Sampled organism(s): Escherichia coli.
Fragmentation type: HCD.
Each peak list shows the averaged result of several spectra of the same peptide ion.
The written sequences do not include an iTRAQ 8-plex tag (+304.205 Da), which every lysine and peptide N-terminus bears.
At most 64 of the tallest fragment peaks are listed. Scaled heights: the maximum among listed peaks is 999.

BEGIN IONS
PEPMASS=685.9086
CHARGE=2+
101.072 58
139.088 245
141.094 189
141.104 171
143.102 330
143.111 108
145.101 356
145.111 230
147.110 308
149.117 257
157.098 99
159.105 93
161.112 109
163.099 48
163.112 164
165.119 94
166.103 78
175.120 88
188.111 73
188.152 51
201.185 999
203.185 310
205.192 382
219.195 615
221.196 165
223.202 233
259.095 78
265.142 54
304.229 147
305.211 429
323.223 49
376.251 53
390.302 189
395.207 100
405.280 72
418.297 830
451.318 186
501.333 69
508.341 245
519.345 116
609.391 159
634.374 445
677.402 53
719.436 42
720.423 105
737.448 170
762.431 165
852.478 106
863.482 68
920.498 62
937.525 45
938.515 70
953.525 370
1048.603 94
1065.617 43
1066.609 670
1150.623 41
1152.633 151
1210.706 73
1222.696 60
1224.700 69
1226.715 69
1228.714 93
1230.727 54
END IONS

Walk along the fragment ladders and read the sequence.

A precursor at m/z 685.9086 with charge 2+ means a neutral mass of 1369.803 Da.

y series, reading in from the C-terminus, initial value water plus a proton (19.018):
y1 451.318: +432.300 = K(+304.21)
y2 508.341: +57.023 = G
y3 609.391: +101.050 = T
y4 737.448: +128.057 = Q
y5 852.478: +115.030 = D
y6 953.525: +101.047 = T
Delta mass, final y ion to intact peptide (MH+): 417.28 = L/I with the terminal +304.21

b ladder, read from the N-terminal end, beginning with a proton (1.007):
b1 418.297: +417.290 = L/I with the terminal +304.21
b2 519.345: +101.048 = T
b3 634.374: +115.029 = D
b4 762.431: +128.057 = Q
b5 863.482: +101.051 = T
b6 920.498: +57.016 = G
Last b ion to MH+ minus water: 432.30 = K(+304.21)

The matched peptide reads ITDQTGK and has a calculated mass of 1369.803 Da. Caveat: nothing in these steps tells L from I.

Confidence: very strong
Assignments:
451.318,y1 +K
508.341,y2 +G
609.391,y3 +T
737.448,y4 +Q
852.478,y5 +D
953.525,y6 +T
418.297,b1 +I
519.345,b2 +T
634.374,b3 +D
762.431,b4 +Q
863.482,b5 +T
920.498,b6 +G
719.436,y4-H2O
720.423,y4-NH3
501.333,b2-H2O
390.302,a1
677.402,p-NH3²⁺
101.072,imm(Q)
305.211,cleaved tag